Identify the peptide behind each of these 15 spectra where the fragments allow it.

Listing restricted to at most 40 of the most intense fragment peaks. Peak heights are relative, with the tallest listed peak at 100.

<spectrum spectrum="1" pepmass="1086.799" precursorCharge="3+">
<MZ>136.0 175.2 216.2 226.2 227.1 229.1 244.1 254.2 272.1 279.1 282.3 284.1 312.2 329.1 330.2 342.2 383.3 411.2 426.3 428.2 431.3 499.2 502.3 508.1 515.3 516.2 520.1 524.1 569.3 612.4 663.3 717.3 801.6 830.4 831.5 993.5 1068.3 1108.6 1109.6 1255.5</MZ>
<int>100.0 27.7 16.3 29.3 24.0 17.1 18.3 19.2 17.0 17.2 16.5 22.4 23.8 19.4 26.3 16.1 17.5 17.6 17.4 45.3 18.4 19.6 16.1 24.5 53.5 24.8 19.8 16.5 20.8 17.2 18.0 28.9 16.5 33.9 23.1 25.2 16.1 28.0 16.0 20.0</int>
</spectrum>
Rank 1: no reliable match

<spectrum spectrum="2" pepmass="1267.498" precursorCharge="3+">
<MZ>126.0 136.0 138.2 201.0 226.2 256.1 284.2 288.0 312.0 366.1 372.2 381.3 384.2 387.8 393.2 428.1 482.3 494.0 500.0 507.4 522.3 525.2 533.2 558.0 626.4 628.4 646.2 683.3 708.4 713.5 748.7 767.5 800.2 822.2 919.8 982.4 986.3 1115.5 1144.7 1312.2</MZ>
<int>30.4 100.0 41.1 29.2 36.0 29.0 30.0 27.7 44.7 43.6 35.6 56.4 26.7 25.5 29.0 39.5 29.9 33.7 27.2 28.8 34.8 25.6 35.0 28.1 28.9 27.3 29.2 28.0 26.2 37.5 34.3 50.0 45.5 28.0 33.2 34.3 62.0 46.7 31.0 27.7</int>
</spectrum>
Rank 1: no reliable match

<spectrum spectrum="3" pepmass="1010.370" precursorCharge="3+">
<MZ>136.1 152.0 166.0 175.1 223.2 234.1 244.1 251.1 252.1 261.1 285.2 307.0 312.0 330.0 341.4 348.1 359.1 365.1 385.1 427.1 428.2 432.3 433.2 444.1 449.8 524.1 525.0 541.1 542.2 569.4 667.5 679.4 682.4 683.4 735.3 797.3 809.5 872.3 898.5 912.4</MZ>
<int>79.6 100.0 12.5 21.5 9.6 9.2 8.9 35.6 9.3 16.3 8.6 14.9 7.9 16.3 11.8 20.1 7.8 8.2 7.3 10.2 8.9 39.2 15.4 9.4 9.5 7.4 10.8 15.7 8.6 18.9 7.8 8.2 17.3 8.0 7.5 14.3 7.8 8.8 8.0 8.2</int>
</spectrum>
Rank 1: no confident match

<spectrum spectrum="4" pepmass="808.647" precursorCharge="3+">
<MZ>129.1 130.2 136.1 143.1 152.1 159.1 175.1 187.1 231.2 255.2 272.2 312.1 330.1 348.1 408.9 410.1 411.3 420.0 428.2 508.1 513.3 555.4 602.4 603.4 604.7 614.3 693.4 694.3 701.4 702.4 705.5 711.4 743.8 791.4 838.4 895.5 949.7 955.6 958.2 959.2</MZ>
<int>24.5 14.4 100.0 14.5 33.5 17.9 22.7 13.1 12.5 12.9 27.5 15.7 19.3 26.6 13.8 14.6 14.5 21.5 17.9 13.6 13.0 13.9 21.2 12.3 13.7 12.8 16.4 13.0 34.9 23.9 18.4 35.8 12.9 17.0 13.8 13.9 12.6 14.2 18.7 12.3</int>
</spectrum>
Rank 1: unidentified

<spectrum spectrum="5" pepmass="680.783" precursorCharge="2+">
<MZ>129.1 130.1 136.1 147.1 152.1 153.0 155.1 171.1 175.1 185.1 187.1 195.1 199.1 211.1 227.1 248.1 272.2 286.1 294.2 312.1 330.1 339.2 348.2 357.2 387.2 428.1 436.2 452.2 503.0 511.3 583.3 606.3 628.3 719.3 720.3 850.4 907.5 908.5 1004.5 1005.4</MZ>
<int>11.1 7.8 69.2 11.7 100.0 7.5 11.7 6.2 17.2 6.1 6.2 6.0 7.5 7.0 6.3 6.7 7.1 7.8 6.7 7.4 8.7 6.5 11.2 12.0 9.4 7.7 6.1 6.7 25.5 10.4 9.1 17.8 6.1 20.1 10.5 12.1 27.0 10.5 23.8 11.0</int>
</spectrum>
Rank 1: (-17.03)-QTGSPGMIY(+79.97)STR
Reliability: 95%
Share of listed intensity explained: 39% | Protein match: Voltage-gated potassium channel subunit beta-2 (Kcnab2, P62482)
Fragment annotation: 175.1 [y1 +R], 606.3 [y4 +Y(+79.97)ST], 719.3 [y5 +I], 850.4 [y6 +M], 907.5 [y7 +G], 1004.5 [y8 +P], 503.0 [y8^2+], 357.2 [b4], 511.3 [b6 +PG], 195.1 [b2-H2O], 339.2 [b4-H2O], 436.2 [b5-H2O], 185.1 [a2], 720.3 [y5 iso1], 908.5 [y7 iso1], 1005.4 [y8 iso1]

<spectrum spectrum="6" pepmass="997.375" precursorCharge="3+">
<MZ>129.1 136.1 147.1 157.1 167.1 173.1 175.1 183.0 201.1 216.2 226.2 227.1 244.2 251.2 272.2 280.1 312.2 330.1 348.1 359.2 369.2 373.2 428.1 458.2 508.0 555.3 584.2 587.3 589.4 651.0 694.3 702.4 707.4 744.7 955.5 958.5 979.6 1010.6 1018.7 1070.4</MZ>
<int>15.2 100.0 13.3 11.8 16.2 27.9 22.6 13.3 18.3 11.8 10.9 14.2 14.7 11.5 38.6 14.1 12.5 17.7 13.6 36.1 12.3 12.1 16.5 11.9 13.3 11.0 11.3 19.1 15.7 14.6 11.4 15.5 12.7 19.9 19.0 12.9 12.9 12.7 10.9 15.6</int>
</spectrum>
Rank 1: not identified

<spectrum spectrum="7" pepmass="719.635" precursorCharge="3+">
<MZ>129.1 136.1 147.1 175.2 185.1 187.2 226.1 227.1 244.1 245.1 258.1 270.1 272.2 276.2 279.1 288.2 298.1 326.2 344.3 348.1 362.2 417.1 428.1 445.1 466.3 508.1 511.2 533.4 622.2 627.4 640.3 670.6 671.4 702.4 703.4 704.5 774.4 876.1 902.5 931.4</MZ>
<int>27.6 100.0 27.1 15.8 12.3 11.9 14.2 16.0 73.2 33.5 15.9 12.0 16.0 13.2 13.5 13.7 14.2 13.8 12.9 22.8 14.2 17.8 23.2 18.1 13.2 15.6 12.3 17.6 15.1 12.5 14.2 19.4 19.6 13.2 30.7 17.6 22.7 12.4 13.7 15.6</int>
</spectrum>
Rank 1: not identified

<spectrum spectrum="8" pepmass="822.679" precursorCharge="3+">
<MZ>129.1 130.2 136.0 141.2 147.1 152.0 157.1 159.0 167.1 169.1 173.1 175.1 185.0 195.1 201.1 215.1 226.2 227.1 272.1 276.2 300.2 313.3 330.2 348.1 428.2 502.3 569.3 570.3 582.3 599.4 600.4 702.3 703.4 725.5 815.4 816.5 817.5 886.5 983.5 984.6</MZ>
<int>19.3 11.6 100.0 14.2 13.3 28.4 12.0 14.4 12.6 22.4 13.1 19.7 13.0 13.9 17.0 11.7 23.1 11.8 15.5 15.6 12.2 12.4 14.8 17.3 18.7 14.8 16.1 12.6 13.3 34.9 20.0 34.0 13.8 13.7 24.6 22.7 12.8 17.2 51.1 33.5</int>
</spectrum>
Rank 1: SS(+79.97)PVNNHSS(+79.97)PSQTPALCPPETR
Reliability: 35%
Other contenders: SS(+79.97)PVNNHSSPSQT(+79.97)PALCPPETR (10%); SS(+79.97)PVNNHSSPS(+79.97)QTPALCPPETR (10%); SS(+79.97)PVNNHS(+79.97)SPSQTPALCPPETR (5%); other (40%)
Fragment annotation for the first candidate: 175.1 [y1 +R], 276.2 [y2 +T], 502.3 [y4 +PE], 599.4 [y5 +P], 300.2 [y5^2+], 702.3 [y6 +C], 815.4 [y7 +L], 886.5 [y8 +A], 983.5 [y9 +P], 582.3 [y5-NH3], 157.1 [b2-H3PO4 or y1-H2O], 703.4 [y6 iso1], 984.6 [y9 iso1]

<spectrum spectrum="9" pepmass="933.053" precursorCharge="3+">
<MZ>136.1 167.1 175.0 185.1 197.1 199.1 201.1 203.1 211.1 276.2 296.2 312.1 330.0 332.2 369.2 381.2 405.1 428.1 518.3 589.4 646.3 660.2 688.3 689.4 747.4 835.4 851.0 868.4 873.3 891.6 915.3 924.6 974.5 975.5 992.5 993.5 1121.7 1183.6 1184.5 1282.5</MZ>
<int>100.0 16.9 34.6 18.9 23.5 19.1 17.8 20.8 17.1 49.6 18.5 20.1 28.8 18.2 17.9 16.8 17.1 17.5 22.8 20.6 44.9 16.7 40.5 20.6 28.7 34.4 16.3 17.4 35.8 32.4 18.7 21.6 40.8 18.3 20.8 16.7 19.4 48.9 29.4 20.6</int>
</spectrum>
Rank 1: SDISERPS(+79.97)VDDVES(+79.97)ETGSTGALETR
Reliability: 60%
Other contenders: SDISERPS(+79.97)VDDVESETGS(+79.97)TGALETR (15%); SDISERPS(+79.97)VDDVESET(+79.97)GSTGALETR (10%); SDIS(+79.97)ERPSVDDVES(+79.97)ETGSTGALETR (5%)
Protein match: Phospholipid transfer protein C2CD2L (C2cd2l, Q80X80)
Fragment annotation for the first candidate: 276.2 [y2 +TR], 405.1 [y3 +E], 518.3 [y4 +L], 589.4 [y5 +A], 646.3 [y6 +G], 747.4 [y7 +T], 891.6 [y9 +GS], 992.5 [y10 +T], 1121.7 [y11 +E], 203.1 [b2 +SD], 688.3 [b6], 974.5 [y10-H2O], 185.1 [b2-H2O], 1183.6 [b11-H3PO4], 1282.5 [b12-H3PO4], 175.0 [y1 or a2], 689.4 [b6 iso1], 993.5 [y10 iso1], 1184.5 [b11-H3PO4 iso1]

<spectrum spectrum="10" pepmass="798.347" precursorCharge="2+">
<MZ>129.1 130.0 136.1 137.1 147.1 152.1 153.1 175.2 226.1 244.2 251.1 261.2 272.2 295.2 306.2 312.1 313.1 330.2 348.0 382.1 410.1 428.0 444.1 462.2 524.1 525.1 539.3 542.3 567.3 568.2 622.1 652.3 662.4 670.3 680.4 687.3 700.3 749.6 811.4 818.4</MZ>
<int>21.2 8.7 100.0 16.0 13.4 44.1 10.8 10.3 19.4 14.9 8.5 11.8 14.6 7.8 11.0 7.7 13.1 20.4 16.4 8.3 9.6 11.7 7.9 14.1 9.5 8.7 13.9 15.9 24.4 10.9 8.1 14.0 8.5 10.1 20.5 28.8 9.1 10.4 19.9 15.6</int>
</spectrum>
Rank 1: SSSS(+79.97)VHLMPQSNNK
Reliability: 45%
Other contenders: SSS(+79.97)SVHLMPQSNNK (45%)
Protein match: Calcium/calmodulin-dependent protein kinase type II subunit gamma (Camk2g, Q923T9)
Fragment annotation for the first candidate: 261.2 [y2 +NK], 462.2 [y4 +SN], 687.3 [y6 +PQ], 818.4 [y7 +M], 175.2 [b2 +SS], 129.1 [y1-H2O], 444.1 [y4-H2O], 670.3 [y6-NH3], 662.4 [y12-H3PO4^2+], 567.3 [b6-H3PO4], 680.4 [b7-H3PO4], 811.4 [b8-H3PO4], 147.1 [y1 or a2], 244.2 [y2-NH3 or b3-H2O], 749.6 [p-H3PO4^2+], 568.2 [b6-H3PO4 iso1]

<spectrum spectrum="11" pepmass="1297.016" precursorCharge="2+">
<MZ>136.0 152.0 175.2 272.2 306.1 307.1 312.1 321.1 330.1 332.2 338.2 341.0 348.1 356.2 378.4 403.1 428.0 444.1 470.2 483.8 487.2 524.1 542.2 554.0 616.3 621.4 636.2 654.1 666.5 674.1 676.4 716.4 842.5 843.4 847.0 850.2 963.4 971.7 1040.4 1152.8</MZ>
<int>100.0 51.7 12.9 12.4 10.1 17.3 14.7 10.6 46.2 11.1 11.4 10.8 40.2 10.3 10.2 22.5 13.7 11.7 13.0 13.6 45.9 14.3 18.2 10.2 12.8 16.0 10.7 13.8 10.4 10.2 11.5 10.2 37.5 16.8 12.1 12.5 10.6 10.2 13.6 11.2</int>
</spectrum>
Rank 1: none found

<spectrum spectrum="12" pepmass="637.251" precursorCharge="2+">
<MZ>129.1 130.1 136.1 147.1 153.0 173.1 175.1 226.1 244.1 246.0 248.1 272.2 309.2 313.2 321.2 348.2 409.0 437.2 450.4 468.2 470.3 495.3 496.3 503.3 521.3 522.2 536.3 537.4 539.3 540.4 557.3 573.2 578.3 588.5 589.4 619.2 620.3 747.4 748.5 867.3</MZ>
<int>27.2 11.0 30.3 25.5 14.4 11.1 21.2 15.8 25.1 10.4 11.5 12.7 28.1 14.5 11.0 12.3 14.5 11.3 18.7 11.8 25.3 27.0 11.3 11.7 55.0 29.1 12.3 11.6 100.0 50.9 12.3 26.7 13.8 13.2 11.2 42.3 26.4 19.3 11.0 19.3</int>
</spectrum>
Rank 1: none found

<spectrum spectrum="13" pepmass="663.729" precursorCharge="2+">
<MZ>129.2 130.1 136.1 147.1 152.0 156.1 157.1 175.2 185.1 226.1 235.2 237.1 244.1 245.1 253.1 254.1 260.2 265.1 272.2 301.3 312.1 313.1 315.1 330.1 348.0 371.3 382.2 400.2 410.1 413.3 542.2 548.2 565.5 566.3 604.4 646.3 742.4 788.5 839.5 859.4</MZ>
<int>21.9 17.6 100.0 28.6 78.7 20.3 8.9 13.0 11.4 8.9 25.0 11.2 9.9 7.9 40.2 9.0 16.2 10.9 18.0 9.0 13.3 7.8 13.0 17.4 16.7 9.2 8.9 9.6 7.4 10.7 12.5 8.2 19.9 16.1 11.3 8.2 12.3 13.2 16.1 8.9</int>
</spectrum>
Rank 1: S(+79.97)DSAS(+79.97)DSQEIK
Reliability: 60%
Other contenders: SDS(+79.97)AS(+79.97)DSQEIK (20%); S(+79.97)DSASDS(+79.97)QEIK (5%)
Protein match: Glycylpeptide N-tetradecanoyltransferase 2 (Nmt2, O70311)
Fragment annotation for the first candidate: 147.1 [y1 +K], 260.2 [y2 +I], 604.4 [y5 +SQE], 129.2 [y1-H2O], 371.3 [y3-H2O], 788.5 [y7-H3PO4], 859.4 [y8-H3PO4], 185.1 [b2-H3PO4], 265.1 [b2-H2O], 272.2 [b3-H3PO4], 413.3 [a4]

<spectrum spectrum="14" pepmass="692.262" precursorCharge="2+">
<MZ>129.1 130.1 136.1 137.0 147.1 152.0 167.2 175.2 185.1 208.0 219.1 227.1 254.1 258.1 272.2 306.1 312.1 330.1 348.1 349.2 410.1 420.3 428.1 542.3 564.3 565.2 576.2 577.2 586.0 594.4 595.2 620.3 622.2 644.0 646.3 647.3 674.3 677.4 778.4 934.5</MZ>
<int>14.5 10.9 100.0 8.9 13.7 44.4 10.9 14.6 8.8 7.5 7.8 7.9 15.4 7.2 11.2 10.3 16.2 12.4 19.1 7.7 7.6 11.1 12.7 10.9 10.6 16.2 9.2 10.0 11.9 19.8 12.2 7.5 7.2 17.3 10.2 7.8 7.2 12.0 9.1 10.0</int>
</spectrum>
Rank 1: no confident match

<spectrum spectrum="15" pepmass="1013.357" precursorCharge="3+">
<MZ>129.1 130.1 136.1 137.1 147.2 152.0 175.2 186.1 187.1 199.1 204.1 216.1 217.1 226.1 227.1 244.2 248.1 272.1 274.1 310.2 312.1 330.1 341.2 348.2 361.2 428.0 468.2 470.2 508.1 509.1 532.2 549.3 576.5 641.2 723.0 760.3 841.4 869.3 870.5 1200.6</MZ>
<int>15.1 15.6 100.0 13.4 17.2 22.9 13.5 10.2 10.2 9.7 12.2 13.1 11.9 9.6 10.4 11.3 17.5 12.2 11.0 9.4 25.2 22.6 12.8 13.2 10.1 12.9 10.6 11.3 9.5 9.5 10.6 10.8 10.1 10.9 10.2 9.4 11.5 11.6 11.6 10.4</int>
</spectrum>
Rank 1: none found

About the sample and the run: Biological source: Mus musculus. The measurements were made on Orbitrap Fusion Lumos. Expect fragment mass errors of up to 0.5 m/z.